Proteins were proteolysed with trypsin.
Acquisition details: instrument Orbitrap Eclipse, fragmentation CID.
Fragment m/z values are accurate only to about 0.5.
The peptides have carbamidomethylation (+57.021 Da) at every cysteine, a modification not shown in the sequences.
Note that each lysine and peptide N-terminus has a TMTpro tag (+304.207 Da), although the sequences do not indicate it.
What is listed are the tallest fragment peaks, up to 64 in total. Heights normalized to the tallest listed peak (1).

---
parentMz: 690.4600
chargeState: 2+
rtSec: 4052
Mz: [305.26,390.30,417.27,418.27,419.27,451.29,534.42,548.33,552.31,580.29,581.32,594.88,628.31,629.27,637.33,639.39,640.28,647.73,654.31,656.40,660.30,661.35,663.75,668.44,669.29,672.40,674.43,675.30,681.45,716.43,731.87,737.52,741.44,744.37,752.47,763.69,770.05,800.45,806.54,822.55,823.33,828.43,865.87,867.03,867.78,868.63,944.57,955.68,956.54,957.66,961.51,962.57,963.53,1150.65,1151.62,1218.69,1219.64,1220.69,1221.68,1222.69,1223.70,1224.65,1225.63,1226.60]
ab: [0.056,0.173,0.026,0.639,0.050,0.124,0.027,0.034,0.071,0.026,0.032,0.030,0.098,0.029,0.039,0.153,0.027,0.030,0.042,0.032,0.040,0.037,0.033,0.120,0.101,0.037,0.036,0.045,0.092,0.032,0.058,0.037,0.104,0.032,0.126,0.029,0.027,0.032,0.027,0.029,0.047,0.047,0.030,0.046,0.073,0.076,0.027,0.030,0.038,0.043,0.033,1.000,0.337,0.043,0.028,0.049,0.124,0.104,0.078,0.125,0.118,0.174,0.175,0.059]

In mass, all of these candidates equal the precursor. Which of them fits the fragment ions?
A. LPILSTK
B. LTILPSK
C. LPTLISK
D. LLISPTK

The peptide is LPILSTK (A).

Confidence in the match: 99%
What each peak is: a1 (390.30), b1 (418.27), b1 13C (419.27), y1 (451.29), y2 (552.31), b3 (628.31), b3 13C (629.27), y3 (639.39), y3 13C (640.28), p-18^2+ (681.45), b4 (741.44), y4 (752.47), b5 (828.43), y6-18 (944.57), y6 (962.57), y6 13C (963.53)